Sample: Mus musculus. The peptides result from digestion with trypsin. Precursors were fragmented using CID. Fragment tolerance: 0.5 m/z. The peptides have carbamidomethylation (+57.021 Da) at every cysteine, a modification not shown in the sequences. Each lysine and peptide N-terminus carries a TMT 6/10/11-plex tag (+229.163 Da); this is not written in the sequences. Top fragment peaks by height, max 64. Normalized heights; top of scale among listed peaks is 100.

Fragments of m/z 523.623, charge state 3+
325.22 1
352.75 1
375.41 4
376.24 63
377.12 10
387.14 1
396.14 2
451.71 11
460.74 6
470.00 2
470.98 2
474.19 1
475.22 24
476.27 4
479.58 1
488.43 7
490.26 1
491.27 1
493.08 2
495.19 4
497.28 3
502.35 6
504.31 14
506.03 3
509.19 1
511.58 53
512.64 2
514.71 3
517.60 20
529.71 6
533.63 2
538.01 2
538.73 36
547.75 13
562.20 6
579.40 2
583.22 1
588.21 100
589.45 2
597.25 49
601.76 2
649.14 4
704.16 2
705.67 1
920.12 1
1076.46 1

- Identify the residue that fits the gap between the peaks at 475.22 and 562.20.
  Here the gap is 86.98, a match for serine (S) with its residue mass of 87.03.

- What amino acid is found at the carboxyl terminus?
  Lysine, written K.

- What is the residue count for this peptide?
  Its length is 11 residues.

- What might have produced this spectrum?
  STSQASESSVK (confidence 99%)

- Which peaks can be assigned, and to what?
  376.24 (y1), 475.22 (y2), 562.20 (y3), 649.14 (y4), 460.74 (b7^2+), 504.31 (b8^2+), 547.75 (b9^2+), 597.25 (b10^2+), 451.71 (b7-H2O^2+), 495.19 (b8-H2O^2+), 538.73 (b9-H2O^2+), 588.21 (b10-H2O^2+), 517.60 (precursor-H2O^3+), 377.12 (y1 13C), 476.27 (y2 13C)

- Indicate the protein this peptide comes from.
  CDKN2A-interacting protein (Cdkn2aip, Q8BI72), residues 395 to 405.